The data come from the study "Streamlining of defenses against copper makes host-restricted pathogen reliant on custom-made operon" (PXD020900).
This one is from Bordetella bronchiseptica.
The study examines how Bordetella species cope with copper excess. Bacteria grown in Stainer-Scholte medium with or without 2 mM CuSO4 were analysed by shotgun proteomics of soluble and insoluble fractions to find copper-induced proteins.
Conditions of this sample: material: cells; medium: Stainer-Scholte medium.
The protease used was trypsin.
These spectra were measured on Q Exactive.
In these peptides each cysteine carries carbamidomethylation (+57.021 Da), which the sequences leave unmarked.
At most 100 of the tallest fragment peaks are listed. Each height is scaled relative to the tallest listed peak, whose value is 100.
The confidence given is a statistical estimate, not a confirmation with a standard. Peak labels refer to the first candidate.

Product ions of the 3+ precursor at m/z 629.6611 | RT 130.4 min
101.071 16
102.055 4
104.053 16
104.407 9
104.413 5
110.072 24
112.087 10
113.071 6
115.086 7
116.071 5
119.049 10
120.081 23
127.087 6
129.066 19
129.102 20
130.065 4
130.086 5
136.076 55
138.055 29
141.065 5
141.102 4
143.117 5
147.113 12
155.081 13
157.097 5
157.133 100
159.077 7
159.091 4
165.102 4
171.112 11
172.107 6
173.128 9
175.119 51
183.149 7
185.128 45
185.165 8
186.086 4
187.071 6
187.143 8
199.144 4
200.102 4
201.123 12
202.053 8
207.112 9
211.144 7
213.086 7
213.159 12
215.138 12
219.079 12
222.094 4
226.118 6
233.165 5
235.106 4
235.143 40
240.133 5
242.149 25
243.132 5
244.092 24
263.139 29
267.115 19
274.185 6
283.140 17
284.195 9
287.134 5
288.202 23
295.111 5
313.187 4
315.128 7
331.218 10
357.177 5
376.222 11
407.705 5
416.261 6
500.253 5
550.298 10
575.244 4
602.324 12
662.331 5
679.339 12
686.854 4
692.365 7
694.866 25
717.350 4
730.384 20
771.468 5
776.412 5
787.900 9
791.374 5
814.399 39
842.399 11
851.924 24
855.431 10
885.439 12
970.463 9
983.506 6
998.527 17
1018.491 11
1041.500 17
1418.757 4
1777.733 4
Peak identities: 175.119 = y1+ +R | 331.218 = y2+ +R | 694.866 = y12++ | 730.384 = y13++ +A | 787.900 = y14++ +D | 851.924 = y16++ +GA | 185.128 = b2+ +AL | 242.149 = b3+ +G | 313.187 = b4+ +A | 500.253 = y4-NH3+ | 157.133 = a2+ | 226.118 = internal-APG | 244.092 = internal-GAD | 283.140 = internal-PGQ | 315.128 = internal-GADA | 357.177 = internal-LGAD | 575.244 = internal-PGQYE | 101.071 = imm Q | 102.055 = imm E | 112.087 = imm R-NH3 | 136.076 = imm Y
ID: ALGADAPGQYEIIAGERR
Match confidence: 90%
Modifications: none
Chemical formula: C81H131N25O27
Matched intensity: 37%
Backbone bonds with an ion: 7 of 17
Source protein: ParB-like protein (L490_4851, A0ABR4RFP8)
Protein positions: 83-100
Residues the ladder does not order: A1-L2, P7-E16